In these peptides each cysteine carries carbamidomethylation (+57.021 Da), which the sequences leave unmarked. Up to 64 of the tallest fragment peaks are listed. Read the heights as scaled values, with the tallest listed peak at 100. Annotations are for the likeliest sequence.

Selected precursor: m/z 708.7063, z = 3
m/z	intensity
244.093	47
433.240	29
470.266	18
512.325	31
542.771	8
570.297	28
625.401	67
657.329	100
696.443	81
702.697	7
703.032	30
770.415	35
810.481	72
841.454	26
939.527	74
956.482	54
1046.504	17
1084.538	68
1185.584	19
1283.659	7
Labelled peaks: y5 at 433.240; y6 at 570.297; y7 at 657.329; y8 at 770.415; y9 at 841.454; y10 at 956.482; y12 at 1084.538; y12 2+ at 542.771; y13 at 1185.584; b4 at 512.325; b5 at 625.401; b6 at 696.443; b7 at 810.481; b8 at 939.527; b8 2+ at 470.266; b12 at 1283.659; precursor-H2O 3+ at 702.697; precursor-NH3 3+ at 703.032; int NE at 244.093
Rank 1: RLIEIANETGADAISHGATGK (0.99)
Modified residues: none
Formula: C89H150N28O32
Cleavages seen: 12 of 20
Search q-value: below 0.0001
Order not fixed by the main ion series: R1-E4, G10-A11, G17-K21

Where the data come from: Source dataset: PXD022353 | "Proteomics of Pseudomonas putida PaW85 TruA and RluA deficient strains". Derived from Pseudomonas putida KT2440. Enzymatic digestion was performed using trypsin. Spectra were acquired on LTQ Orbitrap XL.